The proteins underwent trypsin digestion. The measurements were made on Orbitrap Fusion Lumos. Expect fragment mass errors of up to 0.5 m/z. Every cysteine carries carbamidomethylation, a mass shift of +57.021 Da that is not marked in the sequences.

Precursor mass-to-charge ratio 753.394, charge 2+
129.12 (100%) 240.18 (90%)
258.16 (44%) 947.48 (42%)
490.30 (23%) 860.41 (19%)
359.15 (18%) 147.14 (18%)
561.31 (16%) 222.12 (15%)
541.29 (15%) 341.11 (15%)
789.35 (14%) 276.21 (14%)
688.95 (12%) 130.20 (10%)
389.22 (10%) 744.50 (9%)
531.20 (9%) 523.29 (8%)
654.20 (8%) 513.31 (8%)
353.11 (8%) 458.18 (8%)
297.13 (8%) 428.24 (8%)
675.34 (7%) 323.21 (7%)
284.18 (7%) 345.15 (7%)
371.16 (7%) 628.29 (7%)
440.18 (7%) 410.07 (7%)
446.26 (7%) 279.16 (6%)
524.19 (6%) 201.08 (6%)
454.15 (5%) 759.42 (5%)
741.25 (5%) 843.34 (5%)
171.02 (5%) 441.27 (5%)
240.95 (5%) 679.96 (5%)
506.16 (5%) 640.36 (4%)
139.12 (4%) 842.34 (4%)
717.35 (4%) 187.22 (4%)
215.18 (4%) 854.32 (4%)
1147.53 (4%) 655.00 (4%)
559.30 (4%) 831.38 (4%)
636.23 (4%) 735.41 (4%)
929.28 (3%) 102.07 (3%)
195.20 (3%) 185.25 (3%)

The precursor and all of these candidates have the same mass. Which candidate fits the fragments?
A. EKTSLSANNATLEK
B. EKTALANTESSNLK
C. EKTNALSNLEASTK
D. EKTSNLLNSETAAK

A
Counting the matched b and y ions gives 19 for A, 9 for B, 7 for C and 8 for D.

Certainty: 99%
Peak identities: 147.14 y1, 276.21 y2, 389.22 y3, 490.30 y4, 561.31 y5, 675.34 y6, 789.35 y7, 860.41 y8, 947.48 y9, 1147.53 y11, 688.95 y13^2, 258.16 b2, 359.15 b3, 446.26 b4, 559.30 b5, 717.35 b7, 831.38 b8, 129.12 y1-H2O, 371.16 y3-H2O, 842.34 y8-H2O, 843.34 y8-NH3, 240.18 b2-H2O, 341.11 b3-H2O, 428.24 b4-H2O, 541.29 b5-H2O, 628.29 b6-H2O, 102.07 a1, 531.20 y10^2 or a5, 744.50 prec-H2O^2